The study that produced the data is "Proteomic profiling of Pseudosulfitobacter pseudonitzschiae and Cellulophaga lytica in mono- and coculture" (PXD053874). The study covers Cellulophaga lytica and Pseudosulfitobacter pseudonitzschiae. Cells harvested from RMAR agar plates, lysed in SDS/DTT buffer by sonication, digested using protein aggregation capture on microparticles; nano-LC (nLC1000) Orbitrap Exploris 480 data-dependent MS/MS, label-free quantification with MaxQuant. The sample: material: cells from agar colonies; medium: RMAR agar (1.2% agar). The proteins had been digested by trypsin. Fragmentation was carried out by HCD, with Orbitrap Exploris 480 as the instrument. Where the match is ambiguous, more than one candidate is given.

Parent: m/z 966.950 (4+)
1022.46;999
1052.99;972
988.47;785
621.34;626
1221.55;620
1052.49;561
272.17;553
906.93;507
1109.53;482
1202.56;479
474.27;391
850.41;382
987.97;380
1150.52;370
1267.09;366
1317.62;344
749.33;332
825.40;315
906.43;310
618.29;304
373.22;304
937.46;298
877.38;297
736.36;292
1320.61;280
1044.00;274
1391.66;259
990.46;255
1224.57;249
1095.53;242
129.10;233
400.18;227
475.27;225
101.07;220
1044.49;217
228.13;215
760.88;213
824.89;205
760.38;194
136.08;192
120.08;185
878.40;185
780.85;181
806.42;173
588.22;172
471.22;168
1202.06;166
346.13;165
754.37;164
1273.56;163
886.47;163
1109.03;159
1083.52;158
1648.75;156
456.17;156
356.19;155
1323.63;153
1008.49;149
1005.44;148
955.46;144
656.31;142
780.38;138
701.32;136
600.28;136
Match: GGIGDAFMQLNQTEDALEYYEKAVAQGDNDFTTPR
Estimated probability: 0.99
Modifications: none
Bond coverage: 25 of 34
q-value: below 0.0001
Taxon: Cellulophaga lytica
Precursor neutral mass: 3863.771 Da
Stretches of unproven order: G1-I3, G4-D5, N11-Q12, T13-E14, D15-A16, Y20-E21, G27-D28, P34-R35
What each peak is: 1022.46 [y9]; 1052.99 [y18++ 13C]; 988.47 [y17++ 13C]; 621.34 [y5]; 1221.55 [y11]; 1052.49 [y18++]; 272.17 [y2]; 906.93 [y16++ 13C]; 474.27 [y4]; 850.41 [y7]; 987.97 [y17++]; 1150.52 [y10]; 749.33 [b8]; 906.43 [y16++]; 618.29 [b7]; 373.22 [y3]; 877.38 [b9]; 736.36 [y6]; 1320.61 [y12]; 1391.66 [y13]; 990.46 [b10]; 400.18 [b5]; 101.07 [Imm-Q]; 228.13 [b3]; 760.88 [y14++ 13C]; 760.38 [y14++]; 136.08 [Imm-Y]; 120.08 [Imm-F]; 878.40 [y23+++]; 471.22 [b6]; 1202.06 [y21++]; 346.13 [internal TED]; 1109.03 [y19++]; 456.17 [internal EYY]; 356.19 [y3-NH3]; 1005.44 [y9-NH3]; 600.28 [b7-H2O]
Probably mixed in: QIAEDKMVDLNAFTVESAMSMIAGTAR, 3+, precursor 967.14. Ions: 475.27 [y5]; 806.42 [y8]; 937.46 [y9]; 1008.49 [y10]; 1095.53 [y11]; 1224.57 [y12]